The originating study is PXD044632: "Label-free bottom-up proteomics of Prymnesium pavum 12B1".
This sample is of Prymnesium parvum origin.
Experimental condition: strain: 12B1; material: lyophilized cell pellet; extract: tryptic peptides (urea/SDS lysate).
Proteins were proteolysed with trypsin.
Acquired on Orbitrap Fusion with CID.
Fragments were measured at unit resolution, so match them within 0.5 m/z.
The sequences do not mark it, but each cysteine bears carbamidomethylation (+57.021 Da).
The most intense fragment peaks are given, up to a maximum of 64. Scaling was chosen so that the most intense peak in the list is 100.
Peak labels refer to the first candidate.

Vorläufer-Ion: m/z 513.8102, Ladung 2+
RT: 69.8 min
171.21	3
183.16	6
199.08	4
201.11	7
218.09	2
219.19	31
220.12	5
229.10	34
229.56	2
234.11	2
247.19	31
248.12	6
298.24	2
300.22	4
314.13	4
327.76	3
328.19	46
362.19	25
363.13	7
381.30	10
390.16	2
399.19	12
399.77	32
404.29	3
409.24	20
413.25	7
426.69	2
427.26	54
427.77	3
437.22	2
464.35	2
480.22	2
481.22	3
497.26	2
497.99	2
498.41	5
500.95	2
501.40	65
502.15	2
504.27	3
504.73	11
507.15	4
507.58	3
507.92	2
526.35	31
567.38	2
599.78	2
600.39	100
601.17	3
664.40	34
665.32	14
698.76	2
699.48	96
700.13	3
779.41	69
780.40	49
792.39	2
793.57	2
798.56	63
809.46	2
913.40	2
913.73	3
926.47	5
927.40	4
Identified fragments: y2 at 218.09, y4 at 404.29, y5 at 501.40, y6 at 600.39, y7 at 699.48, y8 at 798.56, y8 2+ at 399.77, b2 at 229.10, b3 at 328.19, b4 at 427.26, b5 at 526.35, b8 at 809.46, b4-H2O at 409.24, a4 at 399.19, precursor-H2O 2+ at 504.73
Hits:
- LDVVVPSVAK (99%)
Mods: none; Calculated monoisotopic mass: 1025.6121 Da; Precursor mass error: -6.1 ppm; Backbone bonds with an ion: 6 of 9; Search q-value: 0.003; Organism: Prymnesium parvum; Measured neutral mass: 1025.606 Da; Peptide ends: one end was not made by the enzyme